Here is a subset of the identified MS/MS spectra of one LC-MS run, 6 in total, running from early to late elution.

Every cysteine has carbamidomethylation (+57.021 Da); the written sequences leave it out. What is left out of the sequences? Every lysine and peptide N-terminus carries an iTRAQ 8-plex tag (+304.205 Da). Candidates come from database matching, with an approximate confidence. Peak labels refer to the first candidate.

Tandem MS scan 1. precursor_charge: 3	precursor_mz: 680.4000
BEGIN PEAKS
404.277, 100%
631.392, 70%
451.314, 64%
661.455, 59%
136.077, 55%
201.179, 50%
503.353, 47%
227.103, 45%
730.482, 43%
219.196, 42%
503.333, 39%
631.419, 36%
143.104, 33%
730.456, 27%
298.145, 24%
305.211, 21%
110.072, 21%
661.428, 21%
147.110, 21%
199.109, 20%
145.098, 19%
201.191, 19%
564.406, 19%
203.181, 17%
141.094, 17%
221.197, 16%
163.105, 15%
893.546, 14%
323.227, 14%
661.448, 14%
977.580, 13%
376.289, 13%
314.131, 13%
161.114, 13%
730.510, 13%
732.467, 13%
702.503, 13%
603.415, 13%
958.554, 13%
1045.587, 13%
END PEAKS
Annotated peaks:
  451.314 y_1
  564.406 y_2
  661.455 y_3
  404.277 b_1
  503.353 b_2
  631.419 b_3
  730.482 b_4
  893.546 b_5
  977.580 b_6-NH3
  376.289 a_1
  603.415 a_3
  199.109 internal PE-CO
  227.103 internal PE
  136.077 imm(Y)
Putative peptide: VVQVYTSPEAPLK
Match confidence: confident, 99%

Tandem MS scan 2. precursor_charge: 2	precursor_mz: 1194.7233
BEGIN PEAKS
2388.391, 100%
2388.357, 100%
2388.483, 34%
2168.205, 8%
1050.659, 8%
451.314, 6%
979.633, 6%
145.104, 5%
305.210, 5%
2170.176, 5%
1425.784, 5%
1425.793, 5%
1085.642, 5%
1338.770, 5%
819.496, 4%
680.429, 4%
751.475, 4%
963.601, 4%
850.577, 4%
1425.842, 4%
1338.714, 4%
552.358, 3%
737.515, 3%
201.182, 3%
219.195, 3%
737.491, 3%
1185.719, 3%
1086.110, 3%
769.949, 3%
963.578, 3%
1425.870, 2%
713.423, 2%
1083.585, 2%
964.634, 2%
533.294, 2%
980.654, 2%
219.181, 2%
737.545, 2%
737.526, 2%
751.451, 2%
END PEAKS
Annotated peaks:
  451.314 y_1
  552.358 y_2
  680.429 y_3
  751.451 y_4
  963.601 y_6
  1338.770 y_9
  737.515 b_1
  850.577 b_2
  979.633 b_3
  1050.659 b_4
  1425.842 b_7
  713.423 b_7(2+)
  769.949 b_8(2+)
  819.496 b_9(2+)
  1185.719 p-H2O(2+)
  305.210 tag ion
Putative peptide: KIEAPYDLVAQTK
Match confidence: confident, 99%

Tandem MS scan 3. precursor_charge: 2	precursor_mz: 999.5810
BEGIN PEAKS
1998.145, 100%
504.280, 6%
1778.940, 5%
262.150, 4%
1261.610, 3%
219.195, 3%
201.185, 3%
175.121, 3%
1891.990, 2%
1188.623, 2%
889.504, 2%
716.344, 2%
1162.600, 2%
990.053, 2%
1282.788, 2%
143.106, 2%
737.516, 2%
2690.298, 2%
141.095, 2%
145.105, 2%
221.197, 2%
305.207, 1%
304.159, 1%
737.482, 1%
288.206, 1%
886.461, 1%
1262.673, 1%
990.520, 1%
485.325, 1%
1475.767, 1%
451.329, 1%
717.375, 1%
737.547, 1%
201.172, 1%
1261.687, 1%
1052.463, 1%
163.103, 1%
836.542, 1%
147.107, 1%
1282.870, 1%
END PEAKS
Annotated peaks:
  175.121 y_1
  262.150 y_2
  504.280 y_4
  716.344 y_6
  886.461 y_8
  737.516 b_1
  1282.788 b_6
  1998.145 p
Putative peptide: KVEFGLPDLESR
Match confidence: probable, 90%

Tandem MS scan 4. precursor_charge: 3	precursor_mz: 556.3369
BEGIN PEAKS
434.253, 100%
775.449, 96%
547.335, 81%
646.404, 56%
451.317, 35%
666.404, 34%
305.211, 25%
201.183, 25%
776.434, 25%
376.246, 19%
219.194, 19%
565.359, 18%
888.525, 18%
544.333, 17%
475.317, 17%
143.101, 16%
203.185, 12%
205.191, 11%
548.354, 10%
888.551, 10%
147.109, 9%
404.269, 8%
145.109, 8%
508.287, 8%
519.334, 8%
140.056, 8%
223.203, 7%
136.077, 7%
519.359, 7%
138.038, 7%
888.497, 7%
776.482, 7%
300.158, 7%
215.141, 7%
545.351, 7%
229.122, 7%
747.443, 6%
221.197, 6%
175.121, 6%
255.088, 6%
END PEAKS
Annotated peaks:
  451.317 y_1
  565.359 y_2
  666.404 y_3
  434.253 b_1
  547.335 b_2
  646.404 b_3
  775.449 b_4
  888.525 b_5
  305.211 tag ion
Putative peptide: EIVEIITNK
Match confidence: confident, 99%

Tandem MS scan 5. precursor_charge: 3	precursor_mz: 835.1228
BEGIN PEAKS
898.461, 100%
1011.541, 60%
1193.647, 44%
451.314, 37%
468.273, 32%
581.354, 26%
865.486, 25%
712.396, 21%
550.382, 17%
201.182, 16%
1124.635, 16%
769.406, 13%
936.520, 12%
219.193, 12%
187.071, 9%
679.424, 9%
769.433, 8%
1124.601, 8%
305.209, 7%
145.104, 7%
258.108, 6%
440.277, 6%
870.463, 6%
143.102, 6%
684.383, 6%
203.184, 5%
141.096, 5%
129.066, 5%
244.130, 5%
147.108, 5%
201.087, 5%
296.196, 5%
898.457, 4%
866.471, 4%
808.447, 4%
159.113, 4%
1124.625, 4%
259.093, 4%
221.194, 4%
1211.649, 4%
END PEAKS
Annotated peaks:
  451.314 y_1
  550.382 y_2
  679.424 y_3
  865.486 y_5
  936.520 y_6
  468.273 b_1
  581.354 b_2
  712.396 b_3
  769.406 b_4
  898.461 b_5
  1011.541 b_6
  1124.635 b_7
  1211.649 b_8
  1193.647 b_8-H2O
  440.277 a_1
  870.463 a_5
  129.066 internal GA
  187.071 internal GE
  201.087 internal AE
  244.130 internal SVG
  258.108 internal GAE
  305.209 tag ion
Putative peptide: YLMGEILSVGAEAGEEVK
Match confidence: confident, 99%

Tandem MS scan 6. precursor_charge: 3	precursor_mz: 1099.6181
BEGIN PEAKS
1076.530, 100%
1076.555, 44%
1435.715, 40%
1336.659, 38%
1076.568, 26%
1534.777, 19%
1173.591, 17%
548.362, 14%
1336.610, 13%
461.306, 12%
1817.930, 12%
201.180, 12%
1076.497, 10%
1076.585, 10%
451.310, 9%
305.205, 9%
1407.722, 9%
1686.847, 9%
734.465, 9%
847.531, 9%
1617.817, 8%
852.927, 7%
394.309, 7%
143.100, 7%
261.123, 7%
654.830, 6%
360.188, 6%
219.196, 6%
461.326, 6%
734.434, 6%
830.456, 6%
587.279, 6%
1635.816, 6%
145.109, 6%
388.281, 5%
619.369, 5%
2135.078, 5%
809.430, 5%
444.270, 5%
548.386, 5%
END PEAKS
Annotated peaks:
  548.362 y_2
  734.465 y_3
  847.531 y_4
  461.306 b_1
  830.456 b_5
  1076.555 b_7
  1173.591 b_8
  1336.659 b_9
  1435.715 b_10
  1534.777 b_11
  1635.816 b_12
  2135.078 b_17
  1617.817 b_12-H2O
  809.430 b_12-H2O(2+)
  852.927 b_13-H2O(2+)
  1817.930 b_14-H2O
  1407.722 a_10
  261.123 internal PY
  360.188 internal PYV
Putative peptide: RPASNMDPYVVTSLIADTTILWKP
Match confidence: probable, 90%

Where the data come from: Source organism: Arachis hypogaea. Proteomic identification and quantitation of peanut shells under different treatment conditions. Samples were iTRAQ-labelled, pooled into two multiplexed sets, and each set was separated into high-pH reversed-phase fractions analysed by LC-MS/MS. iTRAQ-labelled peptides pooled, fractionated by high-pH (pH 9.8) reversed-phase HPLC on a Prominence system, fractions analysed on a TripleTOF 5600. The sample: run type: fraction series; material: shell; extract: high-pH reversed-phase peptide fraction; itraq channels: mixed treatment conditions. Peptides were generated by digestion with trypsin. MS instrument: TripleTOF 5600.